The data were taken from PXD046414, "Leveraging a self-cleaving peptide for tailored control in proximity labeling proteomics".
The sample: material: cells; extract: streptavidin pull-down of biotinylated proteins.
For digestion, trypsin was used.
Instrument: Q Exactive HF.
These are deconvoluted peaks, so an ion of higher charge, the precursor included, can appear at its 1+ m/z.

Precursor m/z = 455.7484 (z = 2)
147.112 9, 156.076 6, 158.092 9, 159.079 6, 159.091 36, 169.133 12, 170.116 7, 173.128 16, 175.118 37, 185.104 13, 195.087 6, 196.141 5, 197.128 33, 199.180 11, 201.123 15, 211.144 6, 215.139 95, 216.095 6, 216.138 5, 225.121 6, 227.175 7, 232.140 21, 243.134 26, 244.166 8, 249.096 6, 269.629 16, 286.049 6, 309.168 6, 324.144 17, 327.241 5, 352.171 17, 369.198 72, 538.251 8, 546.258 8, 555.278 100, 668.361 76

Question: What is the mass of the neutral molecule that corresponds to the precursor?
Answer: A neutral mass of 909.482 Da follows from (m/z − 1.00728) × 2.

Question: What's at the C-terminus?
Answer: R (arginine).

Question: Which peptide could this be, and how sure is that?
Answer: EIIWHGR
How sure: fairly high, 90%
Close rivals: EILWGHR (very low, 5%)
The fragments do not clearly separate these candidates.

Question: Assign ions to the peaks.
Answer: y1-17 = 158.092 | immonium W = 159.091 | y1 = 175.118 | HG internal = 195.087 | II-28 internal = 199.180 | a2 = 215.139 | b2-18 = 225.121 | II internal = 227.175 | y2 = 232.140 | b2 = 243.134 | y4-17^2 = 269.629 | WH internal = 324.144 | y3-17 = 352.171 | y3 = 369.198 | y4-17 = 538.251 | y4 = 555.278 | y5 = 668.361

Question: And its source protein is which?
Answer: Lysine-specific demethylase 6A (KDM6A, O15550), residues 1316 to 1322.

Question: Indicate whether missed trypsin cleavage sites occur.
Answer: Count: 0.

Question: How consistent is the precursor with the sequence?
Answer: A theoretical m/z of 455.7483 puts the error at +0.2 ppm.

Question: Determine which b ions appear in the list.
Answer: b2.